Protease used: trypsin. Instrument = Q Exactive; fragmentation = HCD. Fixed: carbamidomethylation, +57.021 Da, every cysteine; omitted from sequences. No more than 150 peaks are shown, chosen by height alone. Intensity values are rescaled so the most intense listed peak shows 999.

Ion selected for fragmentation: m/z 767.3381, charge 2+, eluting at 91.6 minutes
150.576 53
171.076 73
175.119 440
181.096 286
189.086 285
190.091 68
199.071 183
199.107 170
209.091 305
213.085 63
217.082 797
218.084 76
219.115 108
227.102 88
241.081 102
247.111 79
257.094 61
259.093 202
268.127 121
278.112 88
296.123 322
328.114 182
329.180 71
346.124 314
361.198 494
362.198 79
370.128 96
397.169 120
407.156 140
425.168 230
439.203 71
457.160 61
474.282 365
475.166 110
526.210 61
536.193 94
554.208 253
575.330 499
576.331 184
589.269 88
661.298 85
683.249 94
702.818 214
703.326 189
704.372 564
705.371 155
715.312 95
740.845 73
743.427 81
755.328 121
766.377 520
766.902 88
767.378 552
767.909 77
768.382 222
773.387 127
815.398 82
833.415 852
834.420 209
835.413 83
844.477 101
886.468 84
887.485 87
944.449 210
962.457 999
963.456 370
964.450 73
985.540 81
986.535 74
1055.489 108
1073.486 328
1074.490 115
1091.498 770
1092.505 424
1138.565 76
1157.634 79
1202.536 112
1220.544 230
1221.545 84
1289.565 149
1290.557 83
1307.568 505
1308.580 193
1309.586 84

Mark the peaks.
175.119: y1 +R, 361.198: y2 +W, 474.282: y3 +L, 575.330: y4 +T, 704.372: y5 +E, 833.415: y6 +E, 962.457: y7 +E, 1091.498: y8 +E, 1220.544: y9 +E, 1307.568: y10 +S, 702.818: y11²⁺ +P, 227.102: b2 +EP, 815.398: y6-H2O, 944.449: y7-H2O, 1073.486: y8-H2O, 1202.536: y9-H2O, 1289.565: y10-H2O, 209.091: b2-H2O, 296.123: b3-H2O, 425.168: b4-H2O, 554.208: b5-H2O, 683.249: b6-H2O, 199.107: a2, 189.086: int SE-CO, 199.071: int SE-H2O, 217.082: int SE, 241.081: int EE-H2O, 259.093: int EE, 328.114: int SEE-H2O, 346.124: int SEE, 475.166: int SEEE, 190.091: int SE-CO 13C, 218.084: int SE 13C, 362.198: y2 13C, 576.331: y4 13C, 703.326: y11²⁺ 13C, 705.371: y5 13C, 834.420: y6 13C, 963.456: y7 13C, 1074.490: y8-H2O 13C, 1092.505: y8 13C, 1221.545: y9 13C, 1308.580: y10 13C, 1309.586: y10 13C2

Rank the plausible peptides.
EPSEEEEETLWR
Certainty: firm
Lower-ranked matches: none found

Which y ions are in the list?
y1, y2, y3, y4, y5, y6, y7, y8, y9, y10 and y11.